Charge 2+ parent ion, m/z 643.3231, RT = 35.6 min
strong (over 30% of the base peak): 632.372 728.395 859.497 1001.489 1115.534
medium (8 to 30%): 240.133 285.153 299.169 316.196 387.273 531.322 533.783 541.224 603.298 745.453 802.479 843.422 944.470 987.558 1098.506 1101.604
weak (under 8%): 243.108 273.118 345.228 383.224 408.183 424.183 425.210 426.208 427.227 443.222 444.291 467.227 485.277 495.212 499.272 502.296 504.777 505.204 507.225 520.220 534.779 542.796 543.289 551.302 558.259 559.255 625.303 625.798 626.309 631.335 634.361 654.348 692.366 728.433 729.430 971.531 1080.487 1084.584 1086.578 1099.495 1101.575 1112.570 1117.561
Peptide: (cam)-LNGTDPEDVIR (80%)
Observed mass: 1284.632 Da
Interpreted peaks: 728.40 y6; 1001.49 y9; 1115.53 y10; 843.42 y7; 944.47 y8; 1098.51 y10-17; 541.22 b5-17; 285.15 b2; 387.27 y3; 485.28 y4-17; 502.30 y4; 558.26 b5; 631.34 y5; 425.21 b4-18; 273.12 NGT internal; 443.22 b4

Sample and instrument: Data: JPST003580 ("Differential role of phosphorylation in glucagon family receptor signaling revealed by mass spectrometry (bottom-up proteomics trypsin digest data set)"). Biological source: Homo sapiens. Experimental condition: strain: FreeStyle 293-F; material: cells; treatment: vehicle (DMSO); time: 10 min. Proteolytic enzyme: trypsin.